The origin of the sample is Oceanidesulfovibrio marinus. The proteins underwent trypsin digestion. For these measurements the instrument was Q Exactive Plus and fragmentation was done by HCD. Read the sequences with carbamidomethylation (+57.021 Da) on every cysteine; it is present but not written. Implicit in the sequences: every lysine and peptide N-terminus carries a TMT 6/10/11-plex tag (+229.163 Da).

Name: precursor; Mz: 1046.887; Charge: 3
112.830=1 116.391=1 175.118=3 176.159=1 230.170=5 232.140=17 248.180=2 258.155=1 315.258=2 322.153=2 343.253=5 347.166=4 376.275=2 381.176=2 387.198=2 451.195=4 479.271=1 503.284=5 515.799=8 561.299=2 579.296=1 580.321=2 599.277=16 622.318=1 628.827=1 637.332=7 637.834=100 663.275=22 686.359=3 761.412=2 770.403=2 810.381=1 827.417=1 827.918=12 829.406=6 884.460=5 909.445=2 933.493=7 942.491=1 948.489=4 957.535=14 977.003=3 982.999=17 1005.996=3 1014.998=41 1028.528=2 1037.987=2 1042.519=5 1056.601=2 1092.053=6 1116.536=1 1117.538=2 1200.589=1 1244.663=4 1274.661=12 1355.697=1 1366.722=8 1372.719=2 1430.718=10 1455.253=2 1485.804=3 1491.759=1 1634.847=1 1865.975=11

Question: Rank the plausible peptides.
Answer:
#1 AQEKDEDPPADIQGMVPVSITINGR (near certain)

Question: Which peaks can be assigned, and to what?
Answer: [(175.118, "y1"), (230.170, "cleaved tag"), (232.140, "y2"), (381.176, "int(DPPA)"), (515.799, "b5 2+"), (580.321, "b6 2+"), (622.318, "int(PPADIQ)"), (628.827, "b7-H2O 2+"), (637.834, "b7 2+"), (686.359, "b8 2+"), (770.403, "b10 2+"), (827.918, "b11 2+"), (884.460, "b12 2+"), (948.489, "b13 2+"), (977.003, "b14 2+"), (1042.519, "b15 2+"), (1092.053, "b16 2+"), (1274.661, "b7"), (1355.697, "y23 2+")]

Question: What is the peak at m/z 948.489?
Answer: m/z 948.489 is identified as b13 2+, representing the first 13 residues (AQEKDEDPPADIQ), charge 2+.

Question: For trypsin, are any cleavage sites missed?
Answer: No cut occurred after K4, so the count is 1.